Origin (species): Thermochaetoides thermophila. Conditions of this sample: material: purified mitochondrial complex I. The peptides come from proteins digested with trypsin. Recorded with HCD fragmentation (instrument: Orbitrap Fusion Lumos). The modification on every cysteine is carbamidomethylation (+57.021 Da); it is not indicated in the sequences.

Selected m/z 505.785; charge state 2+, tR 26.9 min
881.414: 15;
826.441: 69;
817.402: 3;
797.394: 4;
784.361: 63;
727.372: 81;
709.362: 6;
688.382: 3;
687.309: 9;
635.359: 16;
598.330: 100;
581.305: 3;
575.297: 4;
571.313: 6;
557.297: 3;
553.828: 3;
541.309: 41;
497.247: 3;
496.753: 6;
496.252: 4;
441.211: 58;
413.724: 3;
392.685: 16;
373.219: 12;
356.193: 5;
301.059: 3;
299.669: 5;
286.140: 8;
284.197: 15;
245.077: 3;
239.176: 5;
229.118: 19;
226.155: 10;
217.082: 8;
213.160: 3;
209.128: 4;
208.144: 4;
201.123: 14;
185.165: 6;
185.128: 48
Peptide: AIVEGPAPTR
ID confidence: firm
Chemical formula: C44H75N13O14 | Intensity explained: 64% | Bond coverage: 5 of 9 | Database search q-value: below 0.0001 | Precursor neutral mass: 1009.555 Da | Stretches of unproven order: A1-I2, P6-A7, P8-R10
Fragment annotation:
881.414: 15 "?";
826.441: 69 "y8";
817.402: 3 "?";
797.394: 4 "?";
784.361: 63 "?";
727.372: 81 "y7";
709.362: 6 "y7-H2O";
688.382: 3 "?";
687.309: 9 "?";
635.359: 16 "?";
598.330: 100 "y6";
581.305: 3 "y6-NH3";
575.297: 4 "?";
571.313: 6 "?";
557.297: 3 "?";
553.828: 3 "?";
541.309: 41 "y5";
497.247: 3 "?";
496.753: 6 "?";
496.252: 4 "?";
441.211: 58 "?";
413.724: 3 "y8^2";
392.685: 16 "?";
373.219: 12 "y3";
356.193: 5 "y3-NH3";
301.059: 3 "?";
299.669: 5 "y6^2";
286.140: 8 "internal-VEG";
284.197: 15 "b3";
245.077: 3 "?";
239.176: 5 "?";
229.118: 19 "internal-VE";
226.155: 10 "?";
217.082: 8 "?";
213.160: 3 "internal-IV";
209.128: 4 "?";
208.144: 4 "?";
201.123: 14 "internal-VE-CO";
185.165: 6 "internal-IV-CO";
185.128: 48 "b2"